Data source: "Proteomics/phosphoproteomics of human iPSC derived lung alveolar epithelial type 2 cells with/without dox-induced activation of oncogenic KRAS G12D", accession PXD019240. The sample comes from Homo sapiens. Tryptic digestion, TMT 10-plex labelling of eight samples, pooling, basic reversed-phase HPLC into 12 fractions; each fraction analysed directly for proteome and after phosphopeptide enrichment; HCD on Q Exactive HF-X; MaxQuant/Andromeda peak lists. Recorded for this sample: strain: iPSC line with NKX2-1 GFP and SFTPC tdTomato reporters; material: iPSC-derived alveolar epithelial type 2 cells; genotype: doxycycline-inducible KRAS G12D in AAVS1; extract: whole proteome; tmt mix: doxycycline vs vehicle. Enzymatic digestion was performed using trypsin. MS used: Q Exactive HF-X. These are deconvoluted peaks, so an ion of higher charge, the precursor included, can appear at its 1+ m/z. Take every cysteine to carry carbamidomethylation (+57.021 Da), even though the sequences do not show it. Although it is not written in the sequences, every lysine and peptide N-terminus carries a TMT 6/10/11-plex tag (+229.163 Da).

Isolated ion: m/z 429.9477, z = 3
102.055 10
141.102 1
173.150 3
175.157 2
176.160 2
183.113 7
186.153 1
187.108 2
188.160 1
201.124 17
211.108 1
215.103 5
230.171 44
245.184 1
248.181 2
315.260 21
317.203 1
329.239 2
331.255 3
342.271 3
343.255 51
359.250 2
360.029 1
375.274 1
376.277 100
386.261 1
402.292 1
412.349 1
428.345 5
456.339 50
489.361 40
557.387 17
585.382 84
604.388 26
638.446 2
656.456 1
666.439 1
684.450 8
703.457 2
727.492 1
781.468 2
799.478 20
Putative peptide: LLEVDLK (uncertain, 60%); alternatively ILEVDLK (outside chance, 35%)
The sequence fits with Ile and with Leu.
Ion assignments under the best match: {"Imm-E": 102.055, "int. VD-CO": 187.108, "int. VD": 215.103, "intact tag": 230.171, "y2^2": 245.184, "a1": 315.260, "b1": 343.255, "y1-NH3": 359.250, "y1": 376.277, "a2": 428.345, "b2": 456.339, "y2": 489.361, "a3": 557.387, "b3": 585.382, "y3": 604.388, "a4": 656.456, "b4-H2O": 666.439, "b4": 684.450, "y4": 703.457, "b5-H2O": 781.468, "b5": 799.478}